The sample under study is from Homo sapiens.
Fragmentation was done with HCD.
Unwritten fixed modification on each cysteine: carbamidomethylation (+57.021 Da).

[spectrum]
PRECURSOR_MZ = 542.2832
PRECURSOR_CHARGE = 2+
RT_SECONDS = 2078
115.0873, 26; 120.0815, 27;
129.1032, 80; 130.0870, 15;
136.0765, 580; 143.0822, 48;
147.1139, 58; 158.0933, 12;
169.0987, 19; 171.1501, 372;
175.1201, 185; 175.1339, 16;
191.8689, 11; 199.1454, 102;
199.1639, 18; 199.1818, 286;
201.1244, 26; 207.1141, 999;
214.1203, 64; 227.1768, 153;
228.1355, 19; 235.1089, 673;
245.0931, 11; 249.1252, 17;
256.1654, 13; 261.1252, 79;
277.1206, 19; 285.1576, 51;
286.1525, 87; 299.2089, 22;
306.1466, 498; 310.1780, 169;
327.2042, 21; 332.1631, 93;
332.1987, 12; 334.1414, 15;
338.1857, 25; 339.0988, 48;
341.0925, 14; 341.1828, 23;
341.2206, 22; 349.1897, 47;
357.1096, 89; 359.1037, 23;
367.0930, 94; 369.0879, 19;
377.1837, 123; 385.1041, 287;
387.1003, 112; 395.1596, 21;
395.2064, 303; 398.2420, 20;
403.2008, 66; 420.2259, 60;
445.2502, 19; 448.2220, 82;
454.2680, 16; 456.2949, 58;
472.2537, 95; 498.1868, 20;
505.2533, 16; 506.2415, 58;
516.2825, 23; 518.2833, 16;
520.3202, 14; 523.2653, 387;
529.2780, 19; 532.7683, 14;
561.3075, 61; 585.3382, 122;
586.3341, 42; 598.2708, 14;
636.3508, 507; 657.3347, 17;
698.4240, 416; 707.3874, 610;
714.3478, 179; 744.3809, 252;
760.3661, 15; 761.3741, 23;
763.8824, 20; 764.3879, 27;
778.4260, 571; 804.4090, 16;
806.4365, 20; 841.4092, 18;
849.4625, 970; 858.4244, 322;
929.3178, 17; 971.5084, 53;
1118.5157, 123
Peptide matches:
- AYAAALQGYR [0.90]
Mods: none
Monoisotopic mass: 1082.5509 Da
Mass error: +0.9 ppm
Protein: Sorting nexin-15 (SNX15, Q9NRS6)
Organism: Homo sapiens
Measured neutral mass: 1082.552 Da
Fragment annotation: int(AA-CO) = 115.0873 | imm(Y) = 136.0765 | int(AA) = 143.0822 | y1-NH3+ = 158.0933 | y1+ = 175.1201 | a2+ = 207.1141 | int(AAA) = 214.1203 | b2+ = 235.1089 | int(AAL) = 256.1654 | b3+ = 306.1466 | int(AAAL) = 327.2042 | y2+ = 338.1857 | a4+ = 349.1897 | b4+ = 377.1837 | y3+ = 395.2064 | a5+ = 420.2259 | b5+ = 448.2220 | y4-H2O+ = 505.2533 | y4-NH3+ = 506.2415 | y4+ = 523.2653 | b6+ = 561.3075 | y5+ = 636.3508 | y6+ = 707.3874 | y7+ = 778.4260 | y8+ = 849.4625